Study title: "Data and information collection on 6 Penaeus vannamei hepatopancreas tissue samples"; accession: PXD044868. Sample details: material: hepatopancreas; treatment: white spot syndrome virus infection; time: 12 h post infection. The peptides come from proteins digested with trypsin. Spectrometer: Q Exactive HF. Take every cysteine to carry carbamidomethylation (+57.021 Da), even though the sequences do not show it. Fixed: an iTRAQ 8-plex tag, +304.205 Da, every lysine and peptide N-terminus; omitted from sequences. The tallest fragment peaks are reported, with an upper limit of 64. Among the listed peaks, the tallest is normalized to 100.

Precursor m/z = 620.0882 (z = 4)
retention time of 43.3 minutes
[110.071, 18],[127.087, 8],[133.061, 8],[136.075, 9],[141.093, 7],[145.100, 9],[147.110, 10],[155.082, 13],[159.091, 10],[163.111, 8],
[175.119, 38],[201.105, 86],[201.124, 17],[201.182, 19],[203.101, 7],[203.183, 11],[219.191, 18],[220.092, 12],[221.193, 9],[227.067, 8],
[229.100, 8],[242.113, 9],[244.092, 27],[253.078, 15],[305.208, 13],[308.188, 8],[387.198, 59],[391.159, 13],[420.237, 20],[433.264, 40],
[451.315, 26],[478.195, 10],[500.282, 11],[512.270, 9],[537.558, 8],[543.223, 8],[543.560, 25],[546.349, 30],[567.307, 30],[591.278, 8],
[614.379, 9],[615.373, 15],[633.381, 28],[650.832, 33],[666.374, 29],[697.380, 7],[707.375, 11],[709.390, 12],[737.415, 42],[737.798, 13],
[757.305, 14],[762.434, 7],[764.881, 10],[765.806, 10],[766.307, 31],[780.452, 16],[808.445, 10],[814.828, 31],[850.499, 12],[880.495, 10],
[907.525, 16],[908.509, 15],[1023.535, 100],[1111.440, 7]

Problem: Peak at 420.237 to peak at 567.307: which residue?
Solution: Observed difference: 147.070. Matching residue: phenylalanine (F). Residue mass: 147.068.

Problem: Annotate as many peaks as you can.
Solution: y1+ +K (451.315), y2+ +Y (614.379), y4+ +HE (880.495), y8++ (650.832), y9++ +L (707.375), y10++ +D (764.881), b1+ +D (420.237), b2+ +F (567.307), b3+ +V (666.374), b4+ +A (737.415), b5+ +I (850.499), H immonium (110.071), Y immonium (136.075)

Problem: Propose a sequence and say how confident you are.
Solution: DFVAIVDLPEGHHEYK
How sure: 99%

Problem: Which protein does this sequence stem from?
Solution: 5'-AMP-activated protein kinase subunit beta-1 (C7M84_002243, A0A3R7PQ05), residues 123 to 138 (shared; other genes: 1).

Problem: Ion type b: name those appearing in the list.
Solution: b1, b2, b3, b4 and b5.

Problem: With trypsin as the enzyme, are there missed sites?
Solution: No.

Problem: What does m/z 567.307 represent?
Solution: m/z 567.307 represents b2+, namely the first 2 residues (DF), charge 1+.